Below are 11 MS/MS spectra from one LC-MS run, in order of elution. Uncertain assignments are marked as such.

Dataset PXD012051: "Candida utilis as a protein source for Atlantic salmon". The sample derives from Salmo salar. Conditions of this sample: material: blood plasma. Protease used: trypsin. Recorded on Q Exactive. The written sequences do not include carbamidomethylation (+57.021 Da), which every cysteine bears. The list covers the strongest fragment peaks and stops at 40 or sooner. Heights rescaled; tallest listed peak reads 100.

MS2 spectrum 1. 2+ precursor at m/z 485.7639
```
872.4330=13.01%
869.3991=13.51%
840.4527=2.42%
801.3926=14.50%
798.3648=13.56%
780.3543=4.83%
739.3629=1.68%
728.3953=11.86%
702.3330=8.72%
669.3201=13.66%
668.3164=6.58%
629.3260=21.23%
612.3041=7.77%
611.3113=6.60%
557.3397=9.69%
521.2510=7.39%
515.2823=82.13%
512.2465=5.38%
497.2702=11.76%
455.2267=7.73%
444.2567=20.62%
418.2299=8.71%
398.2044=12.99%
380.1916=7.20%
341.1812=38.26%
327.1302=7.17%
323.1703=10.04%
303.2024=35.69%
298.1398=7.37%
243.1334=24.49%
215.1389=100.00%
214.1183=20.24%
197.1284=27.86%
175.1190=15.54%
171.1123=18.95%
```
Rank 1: EIVNPDKGV (prob. 0.99)
Calculated monoisotopic mass: 969.5131 Da
Matched intensity: 64%
Backbone bonds with an ion: 5 of 8
Cleavage: one end was not made by the enzyme
Annotated peaks: 214.12 (internal VN); 215.14 (a2+); 243.13 (b2+); 303.20 (y3+); 327.13 (internal NPD); 341.18 (internal PDK); 398.20 (internal PDKG); 418.23 (y4+); 455.23 (internal NPDK); 497.27 (y5-H2O+); 515.28 (y5+); 611.31 (y6-H2O+); 612.30 (y6-NH3+); 629.33 (y6+); 728.40 (y7+)

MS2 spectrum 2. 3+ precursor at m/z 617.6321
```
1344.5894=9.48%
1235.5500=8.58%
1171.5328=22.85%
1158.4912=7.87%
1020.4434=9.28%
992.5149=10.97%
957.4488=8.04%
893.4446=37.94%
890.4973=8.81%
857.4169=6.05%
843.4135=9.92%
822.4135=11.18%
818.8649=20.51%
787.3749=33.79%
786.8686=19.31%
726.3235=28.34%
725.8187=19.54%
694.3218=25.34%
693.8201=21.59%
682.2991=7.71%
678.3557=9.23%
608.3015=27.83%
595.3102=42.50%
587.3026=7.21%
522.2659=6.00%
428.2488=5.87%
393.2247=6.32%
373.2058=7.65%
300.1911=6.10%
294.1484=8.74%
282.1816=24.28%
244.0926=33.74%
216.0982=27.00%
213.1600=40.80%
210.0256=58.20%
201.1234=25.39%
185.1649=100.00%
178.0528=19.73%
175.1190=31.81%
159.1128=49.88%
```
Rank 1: VLSVSQSQYDRYEM(+15.99)K with an M+2 precursor (prob. 0.99)
Calculated monoisotopic mass: 1847.8724 Da
Matched intensity: 48%
Backbone bonds with an ion: 8 of 14
Annotated peaks: 185.16 (a2+); 213.16 (b2+); 282.18 (b3-H2O+); 294.15 (y2+); 300.19 (b3+); 678.36 (y5-CH4SO+); 682.30 (y10++); 693.82 (y11-CH4SO++); 694.32 (y11-CH4SO++ iso1); 725.82 (y11++); 726.32 (y11++ iso1); 786.87 (y13-CH4SO++); 787.37 (y13-CH4SO++ iso1); 818.86 (y13++); 992.51 (b9+); 1020.44 (y7+); 1171.53 (y9-CH4SO+); 1235.55 (y9+)

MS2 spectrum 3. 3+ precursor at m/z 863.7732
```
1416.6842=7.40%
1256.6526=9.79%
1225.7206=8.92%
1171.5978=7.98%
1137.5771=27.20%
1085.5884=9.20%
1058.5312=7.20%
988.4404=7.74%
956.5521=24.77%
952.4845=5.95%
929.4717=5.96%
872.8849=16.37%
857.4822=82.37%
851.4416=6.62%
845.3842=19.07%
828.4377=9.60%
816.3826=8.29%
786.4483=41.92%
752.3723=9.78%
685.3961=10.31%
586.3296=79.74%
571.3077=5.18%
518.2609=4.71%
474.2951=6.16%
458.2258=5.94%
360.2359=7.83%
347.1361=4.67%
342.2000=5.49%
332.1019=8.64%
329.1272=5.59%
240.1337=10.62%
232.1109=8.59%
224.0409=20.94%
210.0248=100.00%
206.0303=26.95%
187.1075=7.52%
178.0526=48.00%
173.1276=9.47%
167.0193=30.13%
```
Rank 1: VSAEALKTEELCGNEVATVPEKGR with an M+2 precursor (prob. 0.99)
Calculated monoisotopic mass: 2586.2959 Da
Matched intensity: 45%
Backbone bonds with an ion: 13 of 23
Annotated peaks: 187.11 (b2+); 240.13 (b3-H2O+); 332.10 (internal CGN); 360.24 (y3+); 458.23 (b5+); 571.31 (b6+); 586.33 (y5+); 685.40 (y6+); 786.45 (y7+); 816.38 (b15++); 857.48 (y8+); 956.55 (y9+); 1058.53 (b10+); 1085.59 (y10+); 1256.65 (y12+); 1416.68 (y13+)

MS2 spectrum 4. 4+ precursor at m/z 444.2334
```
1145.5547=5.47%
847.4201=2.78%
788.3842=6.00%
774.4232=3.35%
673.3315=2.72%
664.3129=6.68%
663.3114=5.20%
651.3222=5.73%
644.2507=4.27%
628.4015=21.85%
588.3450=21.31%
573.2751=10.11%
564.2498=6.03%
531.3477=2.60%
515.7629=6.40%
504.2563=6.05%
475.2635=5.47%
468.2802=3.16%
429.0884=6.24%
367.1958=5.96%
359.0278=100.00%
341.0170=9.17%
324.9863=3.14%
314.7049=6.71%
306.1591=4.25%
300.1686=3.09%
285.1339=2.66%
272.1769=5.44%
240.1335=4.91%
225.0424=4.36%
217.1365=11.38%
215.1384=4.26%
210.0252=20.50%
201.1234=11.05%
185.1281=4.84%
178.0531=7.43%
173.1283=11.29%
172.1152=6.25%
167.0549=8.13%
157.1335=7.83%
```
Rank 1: LAMLSIN(+0.98)NKHFHGYK (prob. 0.85); LAMLSINN(+0.98)KHFHGYK (prob. 0.05)
Calculated monoisotopic mass: 1772.9032 Da
Matched intensity: 17%
Backbone bonds with an ion: 9 of 14
Annotated peaks, taking the likeliest candidate: 157.13 (a2+); 185.13 (b2+); 306.16 (y7+++); 367.20 (y3+); 504.26 (y4+); 515.76 (y8++); 573.28 (y9++); 651.32 (y5+); 673.33 (y11++); 788.38 (y6+); 1145.55 (y9+)

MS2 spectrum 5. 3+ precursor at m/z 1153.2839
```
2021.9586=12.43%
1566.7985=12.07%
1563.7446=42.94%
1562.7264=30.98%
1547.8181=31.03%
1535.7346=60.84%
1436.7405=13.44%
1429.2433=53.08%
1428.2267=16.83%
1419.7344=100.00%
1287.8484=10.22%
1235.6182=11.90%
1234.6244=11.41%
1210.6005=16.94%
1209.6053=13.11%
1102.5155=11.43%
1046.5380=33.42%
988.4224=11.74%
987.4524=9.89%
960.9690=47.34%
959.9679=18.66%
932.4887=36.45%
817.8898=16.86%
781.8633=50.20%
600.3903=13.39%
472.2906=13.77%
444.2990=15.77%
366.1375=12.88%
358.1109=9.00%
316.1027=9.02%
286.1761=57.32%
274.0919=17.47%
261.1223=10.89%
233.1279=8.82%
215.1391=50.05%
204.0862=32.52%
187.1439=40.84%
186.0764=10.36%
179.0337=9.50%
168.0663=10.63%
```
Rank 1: KVMIKPYKPMTFVQTDKPIYNPGQTVQFR with an M+3 precursor (prob. 0.85)
Calculated monoisotopic mass: 3453.8305 Da
Matched intensity: 29%
Backbone bonds with an ion: 7 of 28
Annotated peaks: 444.30 (a4+); 472.29 (b4+); 600.39 (b5+); 932.49 (y8+); 1046.54 (y9+); 1209.61 (y10+); 1210.60 (y10+ iso1); 1419.73 (y12+); 1428.23 (y24++); 1547.82 (y13+)

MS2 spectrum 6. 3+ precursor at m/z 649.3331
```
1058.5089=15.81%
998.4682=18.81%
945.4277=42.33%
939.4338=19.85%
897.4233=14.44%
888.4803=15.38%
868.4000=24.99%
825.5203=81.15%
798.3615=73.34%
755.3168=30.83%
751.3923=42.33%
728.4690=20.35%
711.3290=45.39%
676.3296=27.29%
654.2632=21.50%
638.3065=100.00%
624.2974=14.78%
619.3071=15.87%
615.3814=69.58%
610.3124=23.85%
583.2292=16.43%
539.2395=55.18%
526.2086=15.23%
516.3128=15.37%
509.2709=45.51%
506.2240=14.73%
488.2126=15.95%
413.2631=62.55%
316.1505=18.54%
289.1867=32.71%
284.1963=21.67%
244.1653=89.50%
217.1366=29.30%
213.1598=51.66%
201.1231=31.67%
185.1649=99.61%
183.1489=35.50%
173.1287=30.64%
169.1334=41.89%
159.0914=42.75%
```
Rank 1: LVAVKDFN(+0.98)LFSSDGYAAK (prob. 0.75)
Annotated peaks: 185.16 (a2+); 201.12 (y2-NH3+); 213.16 (b2+); 284.20 (b3+); 289.19 (y3+); 506.22 (internal KDFN(+0.98)); 509.27 (y5+); 624.30 (y6+); 711.33 (y7+); 798.36 (y8+); 888.48 (b8+); 945.43 (y9+); 1058.51 (y10+)

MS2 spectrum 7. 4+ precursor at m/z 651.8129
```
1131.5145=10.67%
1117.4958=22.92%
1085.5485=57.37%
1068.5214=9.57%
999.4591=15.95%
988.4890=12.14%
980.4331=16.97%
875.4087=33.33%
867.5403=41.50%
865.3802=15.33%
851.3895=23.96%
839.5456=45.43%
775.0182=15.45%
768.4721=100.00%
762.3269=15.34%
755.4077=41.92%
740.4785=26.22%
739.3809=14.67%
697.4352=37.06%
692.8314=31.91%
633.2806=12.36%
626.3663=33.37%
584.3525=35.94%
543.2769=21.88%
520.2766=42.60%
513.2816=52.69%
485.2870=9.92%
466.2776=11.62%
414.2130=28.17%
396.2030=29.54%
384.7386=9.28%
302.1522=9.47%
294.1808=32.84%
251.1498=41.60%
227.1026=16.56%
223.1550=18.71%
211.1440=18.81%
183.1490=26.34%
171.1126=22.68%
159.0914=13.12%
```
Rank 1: HLYVLEFSDNPGIHEAMEPEFK with an M+2 precursor (prob. 0.90); HLYVLEFSDN(+0.98)PGIHEAMEPEFK with an M+1 precursor (prob. 0.05)
The 1 Da shift has two readings: isotope or deamidation.
Calculated monoisotopic mass: 2601.2210 Da
Matched intensity: 40%
Backbone bonds with an ion: 11 of 21
Annotated peaks, taking the likeliest candidate: 223.16 (a2+); 251.15 (b2+); 294.18 (y2+); 396.20 (b3-H2O+); 414.21 (b3+); 485.29 (a4+); 513.28 (b4+); 520.28 (y4+); 626.37 (b5+); 692.83 (y12++); 755.41 (b6+); 851.39 (y7+); 980.43 (y8+); 1117.50 (y9+)

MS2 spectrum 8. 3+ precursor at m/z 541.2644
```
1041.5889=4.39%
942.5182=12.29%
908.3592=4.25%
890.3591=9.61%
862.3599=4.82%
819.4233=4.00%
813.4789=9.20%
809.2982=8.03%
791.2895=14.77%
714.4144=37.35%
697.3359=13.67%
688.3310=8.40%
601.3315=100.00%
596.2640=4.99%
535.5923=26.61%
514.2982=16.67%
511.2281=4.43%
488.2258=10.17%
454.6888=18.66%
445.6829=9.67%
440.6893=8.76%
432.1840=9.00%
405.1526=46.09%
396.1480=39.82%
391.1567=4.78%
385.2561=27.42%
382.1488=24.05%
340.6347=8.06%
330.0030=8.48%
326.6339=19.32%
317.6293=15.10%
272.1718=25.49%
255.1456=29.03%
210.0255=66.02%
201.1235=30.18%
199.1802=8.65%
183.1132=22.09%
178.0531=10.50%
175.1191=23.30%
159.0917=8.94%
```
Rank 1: EVENAVEVISEIPR with a calcium ion in place of two protons (+37.947 Da); the site is not settled (prob. 0.90)
Annotated peaks: 175.12 (y1+); 201.12 (a2+); 255.15 (y2-NH3+); 272.17 (y2+); 385.26 (y3+); 514.30 (y4+); 535.59 (prec-NH3+++); 601.33 (y5+); 688.33 (y12-H2O++); 697.34 (y12++); 714.41 (y6+); 791.29 (b7-H2O+); 809.30 (b7+); 813.48 (y7+); 890.36 (b8-H2O+); 908.36 (b8+); 942.52 (y8+); 1041.59 (y9+)

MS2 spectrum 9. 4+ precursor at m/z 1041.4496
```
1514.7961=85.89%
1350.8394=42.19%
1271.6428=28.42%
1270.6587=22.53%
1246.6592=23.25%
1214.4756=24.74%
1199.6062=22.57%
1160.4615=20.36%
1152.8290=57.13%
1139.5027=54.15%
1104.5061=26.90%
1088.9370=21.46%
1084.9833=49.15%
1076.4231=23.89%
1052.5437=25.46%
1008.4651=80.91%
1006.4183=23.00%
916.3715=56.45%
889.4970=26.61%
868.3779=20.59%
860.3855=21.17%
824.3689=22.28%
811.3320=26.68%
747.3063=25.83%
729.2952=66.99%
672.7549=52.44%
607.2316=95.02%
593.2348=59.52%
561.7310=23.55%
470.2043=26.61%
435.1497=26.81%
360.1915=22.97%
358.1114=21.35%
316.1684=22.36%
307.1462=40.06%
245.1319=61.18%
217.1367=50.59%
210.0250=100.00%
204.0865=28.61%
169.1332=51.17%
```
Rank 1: RNPWSCDCHMLYLYDYVAEHGHMVEDLSNVYCK with an M+1 precursor (prob. 0.75); RNPWSCDCHMLYLYDYVAEHGHMVEDLSN(+0.98)VYCK (prob. 0.15)
The 1 Da shift has two readings: isotope or deamidation.
Annotated peaks, taking the likeliest candidate: 307.15 (y2+); 470.20 (y3+); 607.23 (b9++); 672.75 (b10++); 729.30 (b11++); 916.37 (b7+); 1006.42 (b15++); 1076.42 (b8+)

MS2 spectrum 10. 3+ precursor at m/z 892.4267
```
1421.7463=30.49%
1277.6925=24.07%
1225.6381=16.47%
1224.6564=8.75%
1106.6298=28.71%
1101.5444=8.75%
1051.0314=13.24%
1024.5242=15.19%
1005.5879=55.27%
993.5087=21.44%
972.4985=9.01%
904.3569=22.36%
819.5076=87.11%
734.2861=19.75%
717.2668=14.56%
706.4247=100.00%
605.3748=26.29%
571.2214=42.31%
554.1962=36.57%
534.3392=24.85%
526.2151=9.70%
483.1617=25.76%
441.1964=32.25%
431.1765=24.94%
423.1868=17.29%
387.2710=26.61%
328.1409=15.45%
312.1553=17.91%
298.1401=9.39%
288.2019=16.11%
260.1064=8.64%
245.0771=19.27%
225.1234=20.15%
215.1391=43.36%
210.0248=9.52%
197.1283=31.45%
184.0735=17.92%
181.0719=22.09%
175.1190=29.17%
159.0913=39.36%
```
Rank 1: (+43.01)-HFDGAYSTFGQGSGNTWLTAFVLR (prob. 0.85)
Calculated monoisotopic mass: 2674.2564 Da
Matched intensity: 68%
Backbone bonds with an ion: 15 of 23
Annotated peaks: 159.09 (Imm-W); 175.12 (y1+); 181.07 (b1+); 197.13 (internal LT-H2O); 215.14 (internal LT); 288.20 (y2+); 328.14 (b2+); 387.27 (y3+); 423.19 (internal AYST); 526.22 (b9-H2O++); 534.34 (y4+); 571.22 (b5+); 605.37 (y5+); 706.42 (y6+); 734.29 (b6+); 819.51 (y7+); 904.36 (b8-H2O+); 1005.59 (y8+); 1106.63 (y9+); 1277.69 (y11+); 1421.75 (y13+)

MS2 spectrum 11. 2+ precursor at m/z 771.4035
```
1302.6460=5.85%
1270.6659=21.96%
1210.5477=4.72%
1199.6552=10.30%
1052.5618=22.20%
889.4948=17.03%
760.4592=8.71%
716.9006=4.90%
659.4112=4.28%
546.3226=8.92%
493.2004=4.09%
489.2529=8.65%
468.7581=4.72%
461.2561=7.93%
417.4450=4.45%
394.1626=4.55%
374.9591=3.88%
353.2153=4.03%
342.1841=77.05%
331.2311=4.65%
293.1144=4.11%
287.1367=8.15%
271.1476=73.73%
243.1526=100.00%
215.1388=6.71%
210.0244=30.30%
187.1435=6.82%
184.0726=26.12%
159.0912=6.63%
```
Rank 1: unidentified